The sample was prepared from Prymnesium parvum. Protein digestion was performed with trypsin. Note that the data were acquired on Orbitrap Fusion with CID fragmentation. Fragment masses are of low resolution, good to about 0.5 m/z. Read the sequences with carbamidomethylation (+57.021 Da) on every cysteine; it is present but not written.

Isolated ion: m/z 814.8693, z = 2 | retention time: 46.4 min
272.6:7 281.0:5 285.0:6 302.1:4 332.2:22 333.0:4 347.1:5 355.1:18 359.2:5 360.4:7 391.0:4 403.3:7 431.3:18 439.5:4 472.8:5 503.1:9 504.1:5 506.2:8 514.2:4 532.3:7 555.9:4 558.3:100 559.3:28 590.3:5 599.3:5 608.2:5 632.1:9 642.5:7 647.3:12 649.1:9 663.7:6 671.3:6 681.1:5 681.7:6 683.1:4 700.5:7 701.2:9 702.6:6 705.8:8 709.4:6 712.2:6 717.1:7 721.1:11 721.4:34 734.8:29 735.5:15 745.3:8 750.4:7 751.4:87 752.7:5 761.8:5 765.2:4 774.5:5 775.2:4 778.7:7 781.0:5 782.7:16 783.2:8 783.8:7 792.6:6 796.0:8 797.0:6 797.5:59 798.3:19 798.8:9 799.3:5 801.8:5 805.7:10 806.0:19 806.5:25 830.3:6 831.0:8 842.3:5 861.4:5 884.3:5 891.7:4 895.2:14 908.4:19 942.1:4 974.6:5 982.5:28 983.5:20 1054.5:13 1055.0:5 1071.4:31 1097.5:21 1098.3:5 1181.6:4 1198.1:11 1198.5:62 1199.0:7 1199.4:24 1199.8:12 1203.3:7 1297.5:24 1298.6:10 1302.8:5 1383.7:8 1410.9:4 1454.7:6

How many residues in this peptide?
The peptide is 14 residues long.

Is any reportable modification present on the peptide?
Yes. To be listed: oxidation on M2 and oxidation on M8.

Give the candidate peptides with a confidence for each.
* AM(+15.99)IVTDNM(+15.99)YPNTAR, 99%

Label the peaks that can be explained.
347.1: y3, 558.3: y5, 721.4: y6, 982.5: y8, 1097.5: y9, 1198.5: y10, 1297.5: y11, 705.8: y12^2+, 332.2: b3, 431.3: b4, 532.3: b5, 647.3: b6, 908.4: b8, 1071.4: b9, 1383.7: b12, 1454.7: b13, 1181.6: y10-NH3, 1054.5: b9-NH3, 403.3: a4, 806.0: parent-H2O^2+, 559.3: y5 iso1, 983.5: y8 iso1, 1098.3: y9 iso1, 1298.6: y11 iso1

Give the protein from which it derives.
Inositol 2-dehydrogenase (AB1Y20_004409, A0AB34IW94), residues 318 to 331.